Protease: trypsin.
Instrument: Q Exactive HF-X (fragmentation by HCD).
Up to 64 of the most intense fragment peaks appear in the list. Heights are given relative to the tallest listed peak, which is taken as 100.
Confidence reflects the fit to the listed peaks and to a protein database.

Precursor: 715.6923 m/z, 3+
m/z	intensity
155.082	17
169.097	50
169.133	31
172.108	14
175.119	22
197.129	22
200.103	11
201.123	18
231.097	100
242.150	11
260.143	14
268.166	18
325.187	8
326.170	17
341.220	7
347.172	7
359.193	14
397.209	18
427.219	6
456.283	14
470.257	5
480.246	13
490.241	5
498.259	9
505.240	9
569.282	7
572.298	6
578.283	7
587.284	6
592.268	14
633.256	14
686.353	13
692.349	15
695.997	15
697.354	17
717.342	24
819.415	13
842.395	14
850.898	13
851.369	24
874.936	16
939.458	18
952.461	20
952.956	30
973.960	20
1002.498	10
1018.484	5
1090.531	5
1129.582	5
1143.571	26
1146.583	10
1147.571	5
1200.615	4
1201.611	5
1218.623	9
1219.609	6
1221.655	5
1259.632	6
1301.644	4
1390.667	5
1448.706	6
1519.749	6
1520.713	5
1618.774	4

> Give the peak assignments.
y2 +PD = 231.097 | y3 +K = 359.193 | y9^2 = 480.246 | y11 +PS = 1143.571 | y14 +PAH = 1448.706 | y17^2 +TAQ = 874.936 | y18^2 +E = 939.458 | b2 +AP = 169.097 | b3 +V = 268.166 | b4 +E = 397.209 | b5 +T = 498.259 | b7 +AQ = 697.354 | b10 +PAH = 1002.498 | b17-H2O^2 = 819.415 | int(PVE) = 326.170 | int(SMK) = 347.172 | int(PVET) = 427.219 | int(PAHPS) = 490.241

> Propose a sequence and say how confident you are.
- APVETAQPAHPSPVSVSMKPD: 0.99

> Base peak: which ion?
The annotation at m/z 231.097 is y2, which stands for the last 2 residues (PD), charge 1+.